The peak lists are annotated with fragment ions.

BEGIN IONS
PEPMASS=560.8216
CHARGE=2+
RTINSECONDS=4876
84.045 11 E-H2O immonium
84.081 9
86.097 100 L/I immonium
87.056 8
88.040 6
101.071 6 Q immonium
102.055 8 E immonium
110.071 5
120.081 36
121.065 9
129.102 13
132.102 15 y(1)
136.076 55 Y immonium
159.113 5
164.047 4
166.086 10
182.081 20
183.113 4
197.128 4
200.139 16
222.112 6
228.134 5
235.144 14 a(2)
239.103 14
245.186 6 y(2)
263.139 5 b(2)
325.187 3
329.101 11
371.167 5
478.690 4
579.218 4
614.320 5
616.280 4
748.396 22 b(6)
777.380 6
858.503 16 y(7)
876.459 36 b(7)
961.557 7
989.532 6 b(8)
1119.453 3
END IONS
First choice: VYSRIEQLL - firm
PTMs: none; Calculated mass: 1119.6288 Da; Matched intensity: 57%; Cleavages seen: 4 of 8; Protein: Uncharacterized protein CXorf38 (CXorf38, Q8TB03); Location: 201-209; Species: Homo sapiens; Order not fixed by the main ion series: V1-Y2, S3-E6

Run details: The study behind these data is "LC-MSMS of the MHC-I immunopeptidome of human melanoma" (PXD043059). Sample: Homo sapiens. Sample details: extract: MHC class I immunoprecipitated peptides. The experiment did not involve protease digestion of the sample. Measurements were performed with orbitrap as the instrument.